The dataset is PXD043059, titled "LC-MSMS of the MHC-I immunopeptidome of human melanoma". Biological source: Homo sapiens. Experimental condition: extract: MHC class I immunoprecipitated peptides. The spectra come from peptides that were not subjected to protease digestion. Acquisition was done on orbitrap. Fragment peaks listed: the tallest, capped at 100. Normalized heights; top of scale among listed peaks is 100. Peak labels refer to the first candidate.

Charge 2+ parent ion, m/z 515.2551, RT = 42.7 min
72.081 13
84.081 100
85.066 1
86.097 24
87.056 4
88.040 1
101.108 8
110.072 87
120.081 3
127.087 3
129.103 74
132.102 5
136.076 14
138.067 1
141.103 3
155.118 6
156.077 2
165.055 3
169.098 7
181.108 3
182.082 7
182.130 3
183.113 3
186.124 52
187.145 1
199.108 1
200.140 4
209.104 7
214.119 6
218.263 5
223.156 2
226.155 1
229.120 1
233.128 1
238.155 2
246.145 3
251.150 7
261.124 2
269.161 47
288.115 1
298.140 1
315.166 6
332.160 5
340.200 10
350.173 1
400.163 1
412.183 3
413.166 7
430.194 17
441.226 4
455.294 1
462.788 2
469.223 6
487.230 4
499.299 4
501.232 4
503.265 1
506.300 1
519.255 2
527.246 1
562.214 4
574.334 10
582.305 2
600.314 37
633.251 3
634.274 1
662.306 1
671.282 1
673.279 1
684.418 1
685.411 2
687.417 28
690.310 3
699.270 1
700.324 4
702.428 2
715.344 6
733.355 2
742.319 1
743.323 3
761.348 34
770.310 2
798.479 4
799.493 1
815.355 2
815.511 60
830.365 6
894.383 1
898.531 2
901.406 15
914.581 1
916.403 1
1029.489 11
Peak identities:
- 132.102: y1
- 269.161: y2
- 340.200: y3
- 503.265: y4
- 600.314: y5
- 715.344: y6
- 830.365: y7
- 901.406: y8
- 200.140: b2
- 315.166: b3
- 430.194: b4
- 527.246: b5
- 690.310: b6
- 761.348: b7
- 251.150: y2-18
- 182.130: b2-18
- 183.113: b2-17
- 298.140: b3-17
- 412.183: b4-18
- 413.166: b4-17
- 673.279: b6-17
- 101.108: a1
- 733.355: a7
- 181.108: internal AH-28
- 209.104: internal AH
- 233.128: internal PY-28
- 261.124: internal PY
- 332.160: internal PYA
- 469.223: internal PYAH
- 84.081: imm. K-17
- 86.097: imm. L/I
- 88.040: imm. D
- 110.072: imm. H
- 136.076: imm. Y
Best match: KADDPYAHL
Chance of being right: 99%
Calculated mass: 1028.4927 Da; Mass error: +2.9 ppm; Backbone bonds with an ion: 8 of 8; Source protein: ATP-binding cassette sub-family F member 1 (ABCF1, Q8NE71); Measured neutral mass: 1028.496 Da; Residues whose order the peaks leave open: none